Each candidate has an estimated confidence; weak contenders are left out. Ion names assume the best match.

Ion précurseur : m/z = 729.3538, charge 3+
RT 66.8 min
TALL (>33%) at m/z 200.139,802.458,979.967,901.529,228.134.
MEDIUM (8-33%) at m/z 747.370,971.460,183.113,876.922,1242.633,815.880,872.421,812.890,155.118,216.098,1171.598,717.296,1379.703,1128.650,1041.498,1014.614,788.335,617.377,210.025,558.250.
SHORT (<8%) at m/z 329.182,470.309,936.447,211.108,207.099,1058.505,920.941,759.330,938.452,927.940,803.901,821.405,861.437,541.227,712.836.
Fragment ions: 207.10 is y2, 717.30 is y6, 788.34 is y7, 759.33 is y13^2+, 815.88 is y14^2+, 872.42 is y15^2+, 936.45 is y16^2+, 979.97 is y17^2+, 228.13 is b2, 803.90 is b14^2+, 927.94 is y16-NH3^2+, 971.46 is y17-NH3^2+, 211.11 is b2-NH3, 200.14 is a2, 216.10 is internal SQ, 329.18 is internal LSQ
Interpretation: NLSQILSDREEIAHNMQST
Reliability: 99%
Mods: none | Calculated mass: 2185.0433 Da | Precursor error: -1.7 ppm | Bond coverage: 9 of 18 | Organism: Homo sapiens | Order not shown by the fragments: N1-L2, S7-I12, N15-Q17, S18-T19

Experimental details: Biological source: Homo sapiens. Fragmentation used: HCD.